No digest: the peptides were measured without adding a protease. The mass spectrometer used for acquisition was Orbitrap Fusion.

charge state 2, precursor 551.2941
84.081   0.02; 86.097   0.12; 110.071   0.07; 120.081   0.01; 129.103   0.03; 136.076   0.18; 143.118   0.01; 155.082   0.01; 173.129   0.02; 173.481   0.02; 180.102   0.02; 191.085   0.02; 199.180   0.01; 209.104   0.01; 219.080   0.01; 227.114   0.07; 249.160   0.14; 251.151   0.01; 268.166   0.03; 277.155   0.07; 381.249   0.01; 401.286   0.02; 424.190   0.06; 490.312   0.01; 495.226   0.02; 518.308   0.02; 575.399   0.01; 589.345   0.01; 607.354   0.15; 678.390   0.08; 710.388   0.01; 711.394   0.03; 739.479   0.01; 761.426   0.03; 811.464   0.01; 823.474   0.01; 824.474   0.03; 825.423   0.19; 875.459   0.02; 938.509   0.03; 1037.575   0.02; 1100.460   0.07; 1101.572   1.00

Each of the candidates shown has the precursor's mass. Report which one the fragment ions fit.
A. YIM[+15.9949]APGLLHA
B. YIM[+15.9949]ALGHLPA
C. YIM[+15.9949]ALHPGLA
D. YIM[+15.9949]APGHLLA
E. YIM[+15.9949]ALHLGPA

Choice A (YIM[+15.9949]APGLLHA). Matched b and y ions by option: 9 for A, 7 for B, 7 for C, 7 for D and 7 for E.

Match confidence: firm, 99%
Assignments: 86.10 is Imm-L/I, 110.07 is Imm-H, 136.08 is Imm-Y, 155.08 is internal PG, 191.09 is internal M[+15.9949]A-28, 209.10 is y2-18, 219.08 is internal M[+15.9949]A, 227.11 is y2, 249.16 is a2, 251.15 is internal LH, 268.17 is internal PGL, 277.16 is b2, 381.25 is internal PGLL, 424.19 is b3, 495.23 is b4, 518.31 is internal PGLLH, 607.35 is y6, 678.39 is y7, 761.43 is y8-64, 811.46 is b8-64, 825.42 is y8, 875.46 is b8, 938.51 is y9, 1101.57 is p